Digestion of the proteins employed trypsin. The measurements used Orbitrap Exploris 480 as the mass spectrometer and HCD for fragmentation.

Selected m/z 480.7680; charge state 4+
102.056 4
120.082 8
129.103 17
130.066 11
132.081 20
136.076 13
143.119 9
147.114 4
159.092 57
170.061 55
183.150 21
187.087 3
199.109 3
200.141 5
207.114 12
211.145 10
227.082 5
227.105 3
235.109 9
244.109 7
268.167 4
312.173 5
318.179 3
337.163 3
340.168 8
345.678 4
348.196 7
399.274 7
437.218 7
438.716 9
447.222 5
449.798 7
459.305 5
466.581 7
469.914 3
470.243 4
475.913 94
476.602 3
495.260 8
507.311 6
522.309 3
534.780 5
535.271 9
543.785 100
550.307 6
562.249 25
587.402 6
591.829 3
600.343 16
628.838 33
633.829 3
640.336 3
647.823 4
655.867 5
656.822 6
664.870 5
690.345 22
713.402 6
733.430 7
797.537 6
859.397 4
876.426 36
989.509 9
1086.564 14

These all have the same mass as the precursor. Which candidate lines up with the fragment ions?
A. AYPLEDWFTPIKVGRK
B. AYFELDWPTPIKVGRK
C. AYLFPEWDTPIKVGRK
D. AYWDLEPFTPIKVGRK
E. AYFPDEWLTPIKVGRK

AYLFPEWDTPIKVGRK, candidate C.

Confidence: almost certain, 99%
Peaks accounted for: 159.092 = Imm-W; 129.103 = y1-H2O; 600.343 = y10(2+); 136.076 = Imm-Y; 207.114 = a2; 235.109 = b2; 495.260 = b4; 120.082 = Imm-F; 399.274 = y7(2+); 348.196 = b3; 449.798 = y8(2+); 797.537 = y7; 713.402 = y12(2+); 507.311 = y9(2+); 587.402 = y5; 459.305 = y4; 664.870 = y11(2+); 655.867 = y11-H2O(2+); 102.056 = Imm-E; 147.114 = y1; 591.829 = y10-NH3(2+)
Probably mixed in: WGLPIWKDENGK, 3+, precursor 481.59. Ions: 244.109 = b2; 318.179 = y3; 447.222 = y4; 562.249 = y5; 690.345 = y6; 876.426 = y7; 989.509 = y8; 1086.564 = y9